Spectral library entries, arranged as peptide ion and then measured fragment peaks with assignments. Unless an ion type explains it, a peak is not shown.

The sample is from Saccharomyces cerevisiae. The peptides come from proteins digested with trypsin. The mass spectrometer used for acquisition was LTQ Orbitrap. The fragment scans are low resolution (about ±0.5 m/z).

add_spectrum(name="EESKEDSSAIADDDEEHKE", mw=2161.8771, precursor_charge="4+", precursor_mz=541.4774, productMz=np.array([401.0, 508.7, 601.0, 636.5, 671.3, 679.8, 700.4, 874.4, 945.4, 946.5]), RelativeIntensity=np.array([21, 16, 100, 40, 3, 10, 5, 8, 17, 5]), assignment=["y10+++", "y8++", "y10++", "y11++", "y5", "y12++", "b6-H2O", "b8-H2O", "b9-H2O", "b9-H2O iso1"])
Probability correct: 99%

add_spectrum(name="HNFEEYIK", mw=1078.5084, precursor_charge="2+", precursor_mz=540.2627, productMz=np.array([235.1, 252.1, 381.2, 510.1, 528.2, 531.6, 552.3, 657.3, 803.4, 820.4, 821.4, 828.5, 829.5, 916.5, 925.4, 933.4, 934.5, 942.5, 943.6]), RelativeIntensity=np.array([10, 17, 7, 6, 13, 100, 7, 16, 11, 25, 7, 51, 16, 7, 5, 29, 11, 62, 19]), assignment=["b2-NH3", "b2", "b3-H2O", "b4-H2O", "b4", "precursor-H2O++", "y4", "b5", "b6-NH3", "b6", "b6 iso1", "y6", "y6 iso1", "b7-NH3", "y7-NH3", "b7", "b7 iso1", "y7", "y7 iso1"])
Probability correct: 99%

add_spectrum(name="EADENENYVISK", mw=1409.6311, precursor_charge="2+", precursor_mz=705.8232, productMz=np.array([234.2, 347.2, 446.5, 688.1, 723.5, 852.6, 947.5, 966.4, 1064.5, 1177.7, 1210.8]), RelativeIntensity=np.array([40, 43, 26, 100, 30, 17, 64, 50, 14, 27, 19]), assignment=["y2", "y3", "y4", "b6", "y6", "y7", "b8-H2O", "y8", "b9", "b10", "y10"])
Probability correct: 99%

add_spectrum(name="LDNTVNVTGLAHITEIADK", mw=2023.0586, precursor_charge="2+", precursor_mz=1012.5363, productMz=np.array([446.4, 676.3, 739.4, 756.5, 789.5, 790.9, 840.5, 841.8, 889.7, 898.8, 926.5, 927.6, 997.6, 998.6, 1081.4, 1110.5, 1167.6, 1168.6, 1235.6, 1268.6, 1269.6, 1348.7, 1349.6, 1367.7, 1449.7, 1481.7, 1482.7, 1578.8, 1579.8, 1580.8, 1691.8, 1692.9]), RelativeIntensity=np.array([10, 25, 19, 15, 15, 13, 12, 13, 16, 78, 54, 20, 52, 24, 10, 13, 45, 24, 11, 100, 74, 21, 16, 20, 11, 58, 41, 17, 14, 11, 22, 24]), assignment=["y4", "y6", "b7-NH3", "b7", "y7", "y15++", "b8-NH3", "y16++", "y17-H2O++", "y17++", "y8", "y8 iso1", "y9", "y9 iso1", "b11-NH3", "y10", "y11", "y11 iso1", "b12", "y12", "y12 iso1", "b13", "b13 iso1", "y13", "b14", "y14", "y14 iso1", "b15", "b15 iso1", "y15", "b16", "b16 iso1"])
Probability correct: 99%